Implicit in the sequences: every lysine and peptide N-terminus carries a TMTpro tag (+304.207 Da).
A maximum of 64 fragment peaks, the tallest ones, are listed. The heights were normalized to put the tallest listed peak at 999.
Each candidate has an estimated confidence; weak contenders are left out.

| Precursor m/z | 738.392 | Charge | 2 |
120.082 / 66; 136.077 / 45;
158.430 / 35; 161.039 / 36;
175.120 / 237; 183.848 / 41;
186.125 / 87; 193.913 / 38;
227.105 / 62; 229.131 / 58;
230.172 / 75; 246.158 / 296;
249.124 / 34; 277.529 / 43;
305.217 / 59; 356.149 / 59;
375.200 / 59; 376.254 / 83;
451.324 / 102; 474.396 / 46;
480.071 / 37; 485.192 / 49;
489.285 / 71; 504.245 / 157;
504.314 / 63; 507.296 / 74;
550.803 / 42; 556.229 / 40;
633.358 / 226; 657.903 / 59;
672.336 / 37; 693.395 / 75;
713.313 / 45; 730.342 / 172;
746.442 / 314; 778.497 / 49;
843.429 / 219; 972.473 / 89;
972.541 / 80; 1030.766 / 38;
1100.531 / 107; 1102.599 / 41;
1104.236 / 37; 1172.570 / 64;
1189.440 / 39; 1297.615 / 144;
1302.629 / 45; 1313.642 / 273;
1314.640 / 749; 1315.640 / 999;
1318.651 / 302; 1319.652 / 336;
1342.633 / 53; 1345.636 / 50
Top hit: AQELPEEEAR [high, 99%]
Modified residues: only the fixed ones; Molecular formula: C56[13C]7H103N15[15N]2O23; Explained intensity: 36%; Bond coverage: 8 of 9; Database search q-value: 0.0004; Protein match: Sarcospan (Sspn, Q62147); Residues: 9-18; Organism: Mus musculus; Neutral mass: 1474.769 Da; Stretches of unproven order: P5-E6
Annotated peaks: 175.12 = y1+; 229.13 = y2-NH3+; 246.16 = y2+; 305.22 = tag ion; 356.15 = int. PEE; 375.20 = y3+; 376.25 = b1+; 485.19 = int. PEEE; 504.25 = y4+; 504.31 = b2+; 556.23 = int. PEEEA; 633.36 = b3+; 713.31 = y6-NH3+; 730.34 = y6+; 746.44 = b4+; 843.43 = y7+; 972.47 = y8+; 972.54 = b6+; 1100.53 = y9+

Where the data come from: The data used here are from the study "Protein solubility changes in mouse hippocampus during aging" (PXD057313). Organism(s): Mus musculus. Conditions of this sample: run type: fraction series; material: hippocampus; fraction: 7. Peptides were produced with trypsin as the protease. Peptides were fragmented with HCD and the spectra were recorded on Orbitrap Exploris 480.